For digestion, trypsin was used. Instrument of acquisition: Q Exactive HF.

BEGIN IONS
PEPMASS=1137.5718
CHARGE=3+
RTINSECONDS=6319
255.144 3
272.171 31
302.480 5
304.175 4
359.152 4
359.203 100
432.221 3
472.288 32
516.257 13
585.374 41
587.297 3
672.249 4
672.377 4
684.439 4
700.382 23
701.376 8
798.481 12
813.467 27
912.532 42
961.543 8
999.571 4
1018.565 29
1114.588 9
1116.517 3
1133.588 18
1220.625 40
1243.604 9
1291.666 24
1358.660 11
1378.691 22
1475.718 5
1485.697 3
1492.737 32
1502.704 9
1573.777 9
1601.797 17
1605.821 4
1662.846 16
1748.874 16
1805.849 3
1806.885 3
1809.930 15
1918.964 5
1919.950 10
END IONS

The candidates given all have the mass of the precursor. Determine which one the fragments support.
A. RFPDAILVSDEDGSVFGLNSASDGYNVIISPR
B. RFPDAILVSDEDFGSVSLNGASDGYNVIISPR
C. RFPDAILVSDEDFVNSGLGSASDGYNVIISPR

Answer: A, RFPDAILVSDEDGSVFGLNSASDGYNVIISPR. Matched fragment ions of the b and y series: 30 for A, 22 for B and 24 for C.

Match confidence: 99%
Annotated peaks: y2-NH3 (255.144), y2 (272.171), b2 (304.175), y3 (359.203), int. FGLN (432.221), y4 (472.288), b4 (516.257), y5 (585.374), b5 (587.297), y6 (684.439), b6 (700.382), y7 (798.481), b7 (813.467), b8 (912.532), y8 (961.543), b9 (999.571), y9 (1018.565), b10 (1114.588), y10 (1133.588), y11 (1220.625), y12 (1291.666), b12 (1358.660), y13 (1378.691), y14-NH3 (1475.718), b14-NH3 (1485.697), y14 (1492.737), b14 (1502.704), a15 (1573.777), b15 (1601.797), y15 (1605.821), y16 (1662.846), b16 (1748.874), b17 (1805.849), y17 (1809.930), b18 (1918.964)